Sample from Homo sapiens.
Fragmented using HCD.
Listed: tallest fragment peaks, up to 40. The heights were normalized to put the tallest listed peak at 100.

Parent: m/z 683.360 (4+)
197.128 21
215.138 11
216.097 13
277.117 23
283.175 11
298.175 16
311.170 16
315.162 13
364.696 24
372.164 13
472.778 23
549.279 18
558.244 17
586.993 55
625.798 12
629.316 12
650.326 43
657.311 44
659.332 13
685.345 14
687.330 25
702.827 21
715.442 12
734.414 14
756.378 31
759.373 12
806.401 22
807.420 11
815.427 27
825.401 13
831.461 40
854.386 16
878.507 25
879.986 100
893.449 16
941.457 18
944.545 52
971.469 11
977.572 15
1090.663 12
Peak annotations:
734.414 y6
944.545 y8 +PL
472.778 y8++
831.461 y14++
879.986 y15++ +P
586.993 y15+++
372.164 b3 +YAH
558.244 b4 +W
657.311 b5 +V
756.378 b6 +V
971.469 b8 +SQ
893.449 b15++
825.401 b7-H2O
629.316 a5
216.097 int SQ
687.330 int PPDTYL
Rank 1: YAHWVVSQPPDTYLKPLMTELLK via the M+1 peak (good)
Mods: none
Calculated mass: 2728.4298 Da
Protein match: Transportin-1 (TNPO1, Q92973)
Protein positions: 473-495
Observed mass: 2729.411 Da (M+1 peak)
Order taken from the database: Y1-H3, S7-Q8, P10-K15, P16-L17, M18-K23